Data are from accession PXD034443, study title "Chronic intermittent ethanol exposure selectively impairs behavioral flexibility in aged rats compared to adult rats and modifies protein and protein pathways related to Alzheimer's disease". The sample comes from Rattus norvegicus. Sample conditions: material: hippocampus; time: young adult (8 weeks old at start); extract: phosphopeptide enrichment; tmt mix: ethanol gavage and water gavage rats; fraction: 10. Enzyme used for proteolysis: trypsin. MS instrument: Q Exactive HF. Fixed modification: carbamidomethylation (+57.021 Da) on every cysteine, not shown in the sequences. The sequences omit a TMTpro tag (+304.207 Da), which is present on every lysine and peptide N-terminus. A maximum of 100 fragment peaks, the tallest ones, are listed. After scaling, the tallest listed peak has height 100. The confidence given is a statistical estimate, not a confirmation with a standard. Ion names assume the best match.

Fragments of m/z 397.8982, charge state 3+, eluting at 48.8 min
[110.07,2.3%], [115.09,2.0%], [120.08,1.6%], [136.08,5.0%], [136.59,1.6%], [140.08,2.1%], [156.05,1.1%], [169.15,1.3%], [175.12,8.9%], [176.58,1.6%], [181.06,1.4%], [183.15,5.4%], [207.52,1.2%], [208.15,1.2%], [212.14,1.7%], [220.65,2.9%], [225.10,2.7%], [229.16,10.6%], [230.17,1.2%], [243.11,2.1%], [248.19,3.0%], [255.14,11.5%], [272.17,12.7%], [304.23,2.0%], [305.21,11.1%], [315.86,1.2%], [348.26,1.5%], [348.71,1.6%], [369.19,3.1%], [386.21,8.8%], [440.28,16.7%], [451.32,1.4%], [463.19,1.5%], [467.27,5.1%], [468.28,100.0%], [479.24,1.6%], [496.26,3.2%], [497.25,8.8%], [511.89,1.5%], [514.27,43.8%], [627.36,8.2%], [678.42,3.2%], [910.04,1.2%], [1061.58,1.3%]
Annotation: y_1 +R = 175.12, y_2 +P = 272.17, y_2^2 = 136.59, y_3 +N = 386.21, y_4 +Q = 514.27, y_5 +I = 627.36, b_1 +Y = 468.28, b_3 +PI = 678.42, y_2-NH3 = 255.14, y_3-NH3 = 369.19, y_4-H2O = 496.26, y_4-NH3 = 497.25, a_1 = 440.28, int QN = 243.11, Y immonium = 136.08, whole tag = 305.21
Putative peptide: YPIQNPR
Posterior probability: 99%
Mods: only the fixed ones
Matched intensity: 80%
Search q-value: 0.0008
Protein: Brevican core protein (Bcan, P55068)
Position in protein: 214-220
Species: Rattus norvegicus
Residues whose order the peaks leave open: none